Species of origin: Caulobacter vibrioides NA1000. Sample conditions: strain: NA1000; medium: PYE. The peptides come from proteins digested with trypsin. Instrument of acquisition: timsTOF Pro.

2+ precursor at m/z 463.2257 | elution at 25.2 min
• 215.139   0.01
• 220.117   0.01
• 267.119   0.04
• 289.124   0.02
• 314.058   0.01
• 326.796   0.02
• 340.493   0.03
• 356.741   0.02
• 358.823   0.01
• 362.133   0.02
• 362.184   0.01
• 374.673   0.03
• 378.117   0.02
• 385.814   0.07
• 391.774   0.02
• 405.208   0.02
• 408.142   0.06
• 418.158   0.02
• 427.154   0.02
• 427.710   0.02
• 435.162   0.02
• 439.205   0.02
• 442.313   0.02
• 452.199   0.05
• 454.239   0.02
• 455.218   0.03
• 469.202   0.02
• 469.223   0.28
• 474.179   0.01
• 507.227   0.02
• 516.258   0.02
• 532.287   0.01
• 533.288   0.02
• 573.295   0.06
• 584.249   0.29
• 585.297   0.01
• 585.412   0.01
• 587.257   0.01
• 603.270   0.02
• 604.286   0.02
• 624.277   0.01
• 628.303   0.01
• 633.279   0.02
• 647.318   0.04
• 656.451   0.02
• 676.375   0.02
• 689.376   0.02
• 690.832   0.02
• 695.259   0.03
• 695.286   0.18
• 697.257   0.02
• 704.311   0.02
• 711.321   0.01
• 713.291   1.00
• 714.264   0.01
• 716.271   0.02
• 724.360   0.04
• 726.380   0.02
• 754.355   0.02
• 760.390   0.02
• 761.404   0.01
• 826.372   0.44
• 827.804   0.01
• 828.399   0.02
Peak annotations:
* 469.223 = y3+ +YMR
* 584.249 = y4+ +D
* 713.291 = y5+ +E
* 826.372 = y6+ +L
* 452.199 = y3-NH3+
* 695.286 = y5-H2O+
* 408.142 = internal-EDY
Match: VLEDYMR
Confidence: very strong
Elemental formula: C40H64N10O13S; Share of listed intensity explained: 67%; Backbone bonds with an ion: 4 of 6; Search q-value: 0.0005; Protein match: Threonine--tRNA ligase (thrS, B8GZS7); Residues: 281-287